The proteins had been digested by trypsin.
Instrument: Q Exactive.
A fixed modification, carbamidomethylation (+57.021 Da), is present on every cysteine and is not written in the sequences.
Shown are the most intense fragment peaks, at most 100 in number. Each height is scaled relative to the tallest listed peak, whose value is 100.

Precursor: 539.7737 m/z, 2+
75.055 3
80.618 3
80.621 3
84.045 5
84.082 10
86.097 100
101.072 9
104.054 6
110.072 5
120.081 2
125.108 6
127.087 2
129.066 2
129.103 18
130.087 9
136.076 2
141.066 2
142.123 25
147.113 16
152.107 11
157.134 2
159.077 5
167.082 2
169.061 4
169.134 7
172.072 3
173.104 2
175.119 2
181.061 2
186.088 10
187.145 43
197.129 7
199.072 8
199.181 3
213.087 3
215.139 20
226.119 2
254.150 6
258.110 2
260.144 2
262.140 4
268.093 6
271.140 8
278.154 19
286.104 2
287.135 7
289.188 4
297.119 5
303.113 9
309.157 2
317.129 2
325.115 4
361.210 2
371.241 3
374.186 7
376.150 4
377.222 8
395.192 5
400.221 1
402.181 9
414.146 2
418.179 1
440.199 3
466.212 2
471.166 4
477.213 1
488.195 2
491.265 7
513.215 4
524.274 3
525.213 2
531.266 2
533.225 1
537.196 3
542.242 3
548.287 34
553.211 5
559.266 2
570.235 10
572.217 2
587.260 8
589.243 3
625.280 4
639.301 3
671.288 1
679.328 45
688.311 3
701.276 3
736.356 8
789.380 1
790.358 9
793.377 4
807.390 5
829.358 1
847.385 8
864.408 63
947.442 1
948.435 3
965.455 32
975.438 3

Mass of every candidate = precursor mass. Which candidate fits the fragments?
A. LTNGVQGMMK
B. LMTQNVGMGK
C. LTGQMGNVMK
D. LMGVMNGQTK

Best fit: C
Matched fragment ions of the b and y series: 6 for A, 3 for B, 12 for C and 2 for D.

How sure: secure
Peak annotations: 84.045: imm. Q-17, 84.082: imm. K-17, 86.097: imm. L/I, 101.072: imm. Q, 104.054: imm. M, 129.103: y1-18, 130.087: y1-17, 141.066: internal TG-18, 147.113: y1, 159.077: internal TG, 172.072: internal GN, 186.088: internal GQ, 187.145: a2, 197.129: b2-18, 215.139: b2, 254.150: b3-18, 260.144: y2-18, 271.140: internal GNV, 278.154: y2, 287.135: internal TGQ, 303.113: internal MGN, 317.129: internal GQM, 377.222: y3, 400.221: b4, 402.181: internal MGNV, 418.179: internal TGQM, 491.265: y4, 531.266: b5, 548.287: y5, 679.328: y6, 790.358: y7-17, 807.390: y7, 847.385: y8-17, 864.408: y8, 947.442: y9-18, 948.435: y9-17, 965.455: y9